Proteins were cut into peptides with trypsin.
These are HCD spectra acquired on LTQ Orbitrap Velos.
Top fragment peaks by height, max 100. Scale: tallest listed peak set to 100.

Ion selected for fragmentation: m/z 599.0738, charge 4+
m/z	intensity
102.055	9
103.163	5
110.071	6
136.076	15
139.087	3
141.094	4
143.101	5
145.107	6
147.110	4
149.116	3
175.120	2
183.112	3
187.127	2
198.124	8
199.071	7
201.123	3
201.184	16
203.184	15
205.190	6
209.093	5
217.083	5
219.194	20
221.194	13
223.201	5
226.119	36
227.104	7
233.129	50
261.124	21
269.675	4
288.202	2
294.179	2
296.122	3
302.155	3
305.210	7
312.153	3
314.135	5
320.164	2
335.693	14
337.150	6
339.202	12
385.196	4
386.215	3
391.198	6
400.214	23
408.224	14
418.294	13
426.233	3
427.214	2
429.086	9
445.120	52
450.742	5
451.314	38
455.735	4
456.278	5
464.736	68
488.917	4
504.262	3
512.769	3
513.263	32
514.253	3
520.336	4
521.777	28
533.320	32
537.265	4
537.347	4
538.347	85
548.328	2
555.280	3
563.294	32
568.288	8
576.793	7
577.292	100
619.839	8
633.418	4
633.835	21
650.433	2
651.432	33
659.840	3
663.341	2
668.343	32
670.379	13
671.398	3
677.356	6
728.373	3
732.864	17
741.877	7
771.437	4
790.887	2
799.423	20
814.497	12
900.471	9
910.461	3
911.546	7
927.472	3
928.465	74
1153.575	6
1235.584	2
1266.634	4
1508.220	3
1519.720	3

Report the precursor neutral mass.
Evaluating 4 × (m/z − 1.00728) gives 2392.266 Da.

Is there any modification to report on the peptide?
Yep: an iTRAQ 8-plex tag on the N-terminus and an iTRAQ 8-plex tag on K15.

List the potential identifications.
(itraq8)-LDHEEPQLSEPYLSK(itraq8) [99%]

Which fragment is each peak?
451.314 y1 +K(itraq8), 538.347 y2 +S, 269.675 y2^2+, 651.432 y3 +L, 814.497 y4 +Y, 911.546 y5 +P, 456.278 y5^2+, 418.294 b1 +(itraq8)-L, 533.320 b2 +D, 670.379 b3 +H, 335.693 b3^2+, 799.423 b4 +E, 400.214 b4^2+, 928.465 b5 +E, 464.736 b5^2+, 513.263 b6^2+ +P, 1153.575 b7 +Q, 577.292 b7^2+, 633.835 b8^2+ +L, 677.356 b9^2+ +S, 741.877 b10^2+ +E, 520.336 y2-H2O, 633.418 y3-H2O, 910.461 b5-H2O, 455.735 b5-H2O^2+, 504.262 b6-H2O^2+, 568.288 b7-H2O^2+, 668.343 b9-H2O^2+, 732.864 b10-H2O^2+, 771.437 a4, 900.471 a5, 183.112 int LS-H2O, 198.124 int PQ-CO, 199.071 int SE-H2O, 201.123 int LS, 209.093 int EP-H2O, 217.083 int SE, 226.119 int PQ, 227.104 int EP, 233.129 int PY-CO, 261.124 int PY, 296.122 int SEP-H2O, 314.135 int SEP, 339.202 int PQL, 426.233 int PQLS, 427.214 int LSEP, 555.280 int PQLSE, 102.055 Imm-E, 110.071 Imm-H, 136.076 Imm-Y, 305.210 tag ion

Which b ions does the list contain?
b1, b2, b3, b4, b5, b6, b7, b8, b9 and b10.

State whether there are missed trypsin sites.
None.

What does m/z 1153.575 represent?
The ion at m/z 1153.575 is b7, corresponding to the first 7 residues (LDHEEPQ), charge 1+.